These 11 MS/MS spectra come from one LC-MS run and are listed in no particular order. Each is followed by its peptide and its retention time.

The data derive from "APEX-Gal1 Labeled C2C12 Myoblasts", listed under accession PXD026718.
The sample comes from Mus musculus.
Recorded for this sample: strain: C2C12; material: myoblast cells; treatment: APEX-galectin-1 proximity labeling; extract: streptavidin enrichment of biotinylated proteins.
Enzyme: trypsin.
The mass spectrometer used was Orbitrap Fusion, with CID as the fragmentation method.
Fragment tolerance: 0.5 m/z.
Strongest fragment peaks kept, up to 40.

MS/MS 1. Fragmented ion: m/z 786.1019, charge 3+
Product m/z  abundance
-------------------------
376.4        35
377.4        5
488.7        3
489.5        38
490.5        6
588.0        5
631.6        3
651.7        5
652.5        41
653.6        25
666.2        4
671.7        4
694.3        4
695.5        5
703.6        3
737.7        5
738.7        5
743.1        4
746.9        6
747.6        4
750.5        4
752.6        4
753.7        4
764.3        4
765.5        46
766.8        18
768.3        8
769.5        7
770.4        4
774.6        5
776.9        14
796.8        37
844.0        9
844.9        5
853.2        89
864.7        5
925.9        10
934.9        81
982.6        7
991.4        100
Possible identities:
- HC[Carbamidomethyl]GNIAPPTIISSGSVLYIK[TMT6plex] (confident)
Annotated peaks: 376.4: y1 | 377.4: y1 isotope | 489.5: y2 | 490.5: y2 isotope | 588.0: b11++ | 631.6: b12++ | 652.5: y3 | 703.6: b14++ | 750.5: b7 | 765.5: y4 | 796.8: b16++ | 853.2: b17++ | 864.7: y5 | 925.9: b18-H2O++ | 934.9: b18++ | 991.4: b19++
RT: 126.3 min

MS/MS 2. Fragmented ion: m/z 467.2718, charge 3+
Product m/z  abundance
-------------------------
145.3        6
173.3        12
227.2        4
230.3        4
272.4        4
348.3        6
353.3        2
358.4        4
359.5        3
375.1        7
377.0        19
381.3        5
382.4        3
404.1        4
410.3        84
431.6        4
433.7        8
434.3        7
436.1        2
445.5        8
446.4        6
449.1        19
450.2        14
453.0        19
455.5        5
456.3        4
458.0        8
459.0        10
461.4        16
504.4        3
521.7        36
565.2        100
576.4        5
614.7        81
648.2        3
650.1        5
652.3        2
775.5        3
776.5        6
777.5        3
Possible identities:
- TAVSHRPGAFK[TMT6plex] (confident)
Annotated peaks: 173.3: b2 | 377.0: y8+++ | 410.3: y9+++ | 453.0: y6++ | 461.4: precursor-H2O+++ | 521.7: y7++ | 565.2: y8++ | 576.4: y3-H2O | 614.7: y9++ | 650.1: y10++ | 652.3: b6
RT: 39.9 min

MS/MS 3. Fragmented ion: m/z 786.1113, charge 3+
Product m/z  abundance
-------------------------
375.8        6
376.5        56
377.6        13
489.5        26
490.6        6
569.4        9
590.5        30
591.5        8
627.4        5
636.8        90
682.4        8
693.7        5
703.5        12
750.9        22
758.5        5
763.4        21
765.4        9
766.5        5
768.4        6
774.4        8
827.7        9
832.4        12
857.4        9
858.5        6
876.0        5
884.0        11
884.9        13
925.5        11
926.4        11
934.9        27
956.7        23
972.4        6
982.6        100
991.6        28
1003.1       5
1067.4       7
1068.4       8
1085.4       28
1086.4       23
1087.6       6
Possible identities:
- TILSNQTVDIPENVEITLK[TMT6plex] (confident)
Annotated peaks: 376.5: y1 | 377.6: y1 isotope | 489.5: y2 | 490.6: y2 isotope | 590.5: y3 | 591.5: y3 isotope | 627.4: y9-H2O++ | 636.8: y9++ | 703.5: y4 | 750.9: y11++ | 758.5: b7 | 763.4: b14++ | 827.7: b15++ | 832.4: y5 | 857.4: b8 | 858.5: b8 isotope | 884.0: b16++ | 925.5: b17-H2O++ | 934.9: b17++ | 972.4: b9 | 1085.4: b10 | 1086.4: b10 isotope
RT: 145.8 min

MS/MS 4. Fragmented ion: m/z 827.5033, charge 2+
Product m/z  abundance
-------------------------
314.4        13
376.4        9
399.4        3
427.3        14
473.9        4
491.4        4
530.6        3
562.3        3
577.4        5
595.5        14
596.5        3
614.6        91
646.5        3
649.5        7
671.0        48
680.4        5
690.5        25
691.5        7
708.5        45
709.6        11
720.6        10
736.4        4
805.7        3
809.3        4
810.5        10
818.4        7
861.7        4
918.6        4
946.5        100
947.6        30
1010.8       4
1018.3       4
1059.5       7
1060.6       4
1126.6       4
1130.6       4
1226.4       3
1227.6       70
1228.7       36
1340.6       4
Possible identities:
- TLVLPALPLSSADK[TMT6plex] (confident)
Annotated peaks: 314.4: b3 | 376.4: y1 | 399.4: a4 | 427.3: b4 | 473.9: y7++ | 491.4: y2 | 530.6: y8++ | 562.3: y3 | 577.4: b6-H2O | 595.5: b6 | 596.5: b6 isotope | 614.6: y10++ | 649.5: y4 | 671.0: y11++ | 680.4: a7 | 690.5: b7-H2O | 691.5: b7-H2O isotope | 708.5: b7 | 709.6: b7 isotope | 720.6: y12++ | 736.4: y5 | 805.7: b8 | 918.6: b9 | 946.5: y7 | 947.6: y7 isotope | 1059.5: y8 | 1060.6: y8 isotope | 1130.6: y9 | 1227.6: y10 | 1228.7: y10 isotope | 1340.6: y11
RT: 142.8 min

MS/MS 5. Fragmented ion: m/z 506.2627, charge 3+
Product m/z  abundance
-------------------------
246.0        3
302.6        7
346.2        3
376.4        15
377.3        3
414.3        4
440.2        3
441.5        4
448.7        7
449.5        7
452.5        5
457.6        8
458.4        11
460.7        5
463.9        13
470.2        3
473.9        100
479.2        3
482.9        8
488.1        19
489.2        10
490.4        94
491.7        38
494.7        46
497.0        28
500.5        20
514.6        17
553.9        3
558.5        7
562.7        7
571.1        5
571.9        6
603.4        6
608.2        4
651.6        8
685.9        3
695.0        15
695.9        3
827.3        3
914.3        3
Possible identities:
- GASSVHC[Carbamidomethyl]QSLNK[TMT6plex] (confident)
Annotated peaks: 376.4: y1 | 377.3: y1 isotope | 414.3: b8++ | 457.6: b9++ | 463.9: y10+++ | 490.4: y2 | 500.5: precursor-H2O+++ | 514.6: b10++ | 558.5: y7++ | 603.4: y3 | 651.6: y9++ | 695.0: y10++ | 827.3: b8 | 914.3: b9
RT: 44.3 min

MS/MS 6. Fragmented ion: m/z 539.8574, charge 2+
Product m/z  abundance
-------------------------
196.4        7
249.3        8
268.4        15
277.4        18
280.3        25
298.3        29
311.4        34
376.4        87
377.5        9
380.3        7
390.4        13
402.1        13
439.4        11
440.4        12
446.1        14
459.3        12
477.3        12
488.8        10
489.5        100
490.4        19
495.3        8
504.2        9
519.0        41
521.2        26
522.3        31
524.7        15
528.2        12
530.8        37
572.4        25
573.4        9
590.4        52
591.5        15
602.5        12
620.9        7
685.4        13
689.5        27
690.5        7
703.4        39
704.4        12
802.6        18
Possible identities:
- IYISLLK[TMT6plex] (confident)
Annotated peaks: 249.3: a2 | 277.4: b2 | 376.4: y1 | 377.5: y1 isotope | 390.4: b3 | 402.1: y5++ | 459.3: b4-H2O | 477.3: b4 | 489.5: y2 | 490.4: y2 isotope | 530.8: precursor-H2O++ | 572.4: b5-H2O | 573.4: b5-H2O isotope | 590.4: b5 | 591.5: b5 isotope | 602.5: y3 | 685.4: b6-H2O | 689.5: y4 | 690.5: y4 isotope | 703.4: b6 | 704.4: b6 isotope | 802.6: y5
RT: 120.0 min

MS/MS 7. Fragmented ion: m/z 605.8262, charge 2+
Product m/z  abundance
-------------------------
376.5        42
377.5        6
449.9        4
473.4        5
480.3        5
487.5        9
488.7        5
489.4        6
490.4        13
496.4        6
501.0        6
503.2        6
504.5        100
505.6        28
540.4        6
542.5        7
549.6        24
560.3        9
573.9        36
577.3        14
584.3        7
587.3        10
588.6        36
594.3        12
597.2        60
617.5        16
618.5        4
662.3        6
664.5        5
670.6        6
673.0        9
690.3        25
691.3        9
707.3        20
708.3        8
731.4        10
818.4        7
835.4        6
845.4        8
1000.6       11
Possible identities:
- MAYNNIQK[TMT6plex] (confident)
Annotated peaks: 376.5: y1 | 377.5: y1 isotope | 480.3: b4 | 487.5: y2-NH3 | 504.5: y2 | 505.6: y2 isotope | 540.4: y7++ | 577.3: b5-NH3 | 594.3: b5 | 597.2: precursor-H2O++ | 617.5: y3 | 618.5: y3 isotope | 690.3: b6-NH3 | 691.3: b6-NH3 isotope | 707.3: b6 | 708.3: b6 isotope | 731.4: y4 | 818.4: b7-NH3 | 835.4: b7 | 845.4: y5
RT: 67.8 min

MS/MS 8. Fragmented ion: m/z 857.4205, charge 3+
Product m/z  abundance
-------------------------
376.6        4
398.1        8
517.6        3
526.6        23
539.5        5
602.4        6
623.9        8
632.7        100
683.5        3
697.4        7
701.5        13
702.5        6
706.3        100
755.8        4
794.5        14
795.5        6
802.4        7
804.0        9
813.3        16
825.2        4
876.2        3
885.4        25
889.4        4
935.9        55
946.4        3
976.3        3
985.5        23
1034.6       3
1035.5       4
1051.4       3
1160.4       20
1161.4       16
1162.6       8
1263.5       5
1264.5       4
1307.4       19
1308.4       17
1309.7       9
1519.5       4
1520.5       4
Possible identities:
- TQC[Carbamidomethyl]IVVTGSDVFPDPC[Carbamidomethyl]PGTYK[TMT6plex] (confident)
Annotated peaks: 398.1: y5++ | 526.6: y7++ | 539.5: y2 | 602.4: b5 | 632.7: y9++ | 683.5: b6-H2O | 697.4: y4 | 701.5: b6 | 702.5: b6 isotope | 706.3: y10++ | 794.5: y5 | 795.5: y5 isotope | 802.4: b7 | 804.0: y12-H2O++ | 813.3: y12++ | 885.4: y14++ | 935.9: y15++ | 946.4: b9 | 1051.4: y7 | 1160.4: b11 | 1161.4: b11 isotope | 1263.5: y9 | 1264.5: y9 isotope | 1307.4: b12 | 1308.4: b12 isotope
RT: 130.8 min

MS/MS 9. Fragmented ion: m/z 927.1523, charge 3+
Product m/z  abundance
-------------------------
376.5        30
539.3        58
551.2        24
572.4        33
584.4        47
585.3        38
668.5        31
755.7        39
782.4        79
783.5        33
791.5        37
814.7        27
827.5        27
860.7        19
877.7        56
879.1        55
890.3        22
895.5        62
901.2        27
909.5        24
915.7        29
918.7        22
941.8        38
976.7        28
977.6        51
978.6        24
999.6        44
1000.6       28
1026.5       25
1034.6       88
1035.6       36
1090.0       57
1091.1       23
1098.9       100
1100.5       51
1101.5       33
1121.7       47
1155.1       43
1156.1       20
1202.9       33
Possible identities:
- LEDLLQDAQDEK[TMT6plex]EQLNEYK[TMT6plex] (confident)
Annotated peaks: 376.5: y1 | 539.3: y2 | 584.4: b5 | 668.5: y3 | 755.7: y8++ | 782.4: y4 | 783.5: y4 isotope | 814.7: b12++ | 827.5: b7 | 877.7: y10++ | 879.1: b13++ | 895.5: y5 | 941.8: y11++ | 999.6: b15++ | 1026.5: b9 | 1034.6: y13++ | 1098.9: y14++ | 1155.1: y15++ | 1202.9: b18++
RT: 136.4 min

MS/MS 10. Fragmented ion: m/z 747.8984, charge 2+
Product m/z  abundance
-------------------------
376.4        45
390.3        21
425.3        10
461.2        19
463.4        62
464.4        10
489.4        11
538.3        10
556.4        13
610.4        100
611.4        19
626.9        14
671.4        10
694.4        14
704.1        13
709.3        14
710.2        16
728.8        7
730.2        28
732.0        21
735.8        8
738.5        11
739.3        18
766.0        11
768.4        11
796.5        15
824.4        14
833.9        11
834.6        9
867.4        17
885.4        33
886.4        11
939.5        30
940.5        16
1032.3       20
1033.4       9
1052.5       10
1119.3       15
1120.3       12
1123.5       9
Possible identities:
- ELEALDDVFSK[TMT6plex] (confident)
Annotated peaks: 376.4: y1 | 425.3: b4-H2O | 463.4: y2 | 464.4: y2 isotope | 538.3: b5-H2O | 556.4: b5 | 610.4: y3 | 611.4: y3 isotope | 626.9: y9++ | 671.4: b6 | 709.3: y4 | 768.4: b7-H2O | 824.4: y5 | 867.4: b8-H2O | 885.4: b8 | 886.4: b8 isotope | 939.5: y6 | 940.5: y6 isotope | 1032.3: b9 | 1033.4: b9 isotope | 1052.5: y7 | 1119.3: b10 | 1120.3: b10 isotope | 1123.5: y8
RT: 136.5 min

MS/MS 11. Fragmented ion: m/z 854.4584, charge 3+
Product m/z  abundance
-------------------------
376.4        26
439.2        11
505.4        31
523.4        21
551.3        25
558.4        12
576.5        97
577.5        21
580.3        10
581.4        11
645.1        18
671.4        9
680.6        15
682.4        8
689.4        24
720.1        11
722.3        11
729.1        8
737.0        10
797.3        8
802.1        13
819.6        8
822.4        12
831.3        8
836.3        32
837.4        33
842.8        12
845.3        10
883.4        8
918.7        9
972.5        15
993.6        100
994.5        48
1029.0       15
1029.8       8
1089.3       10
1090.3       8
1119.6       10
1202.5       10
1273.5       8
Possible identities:
- LNLLDLDYELAEQLDNIAEK[TMT6plex] (confident)
Annotated peaks: 376.4: y1 | 505.4: y2 | 551.3: b5-H2O | 558.4: y3-H2O | 576.5: y3 | 577.5: y3 isotope | 645.1: y9++ | 671.4: y10-H2O++ or y4-H2O | 680.6: y10++ | 682.4: b6 | 689.4: y4 | 737.0: y11++ | 822.4: b14++ | 883.4: y13++ | 918.7: y6 | 993.6: b17++ | 1029.0: b18++ | 1273.5: b11
RT: 205.3 min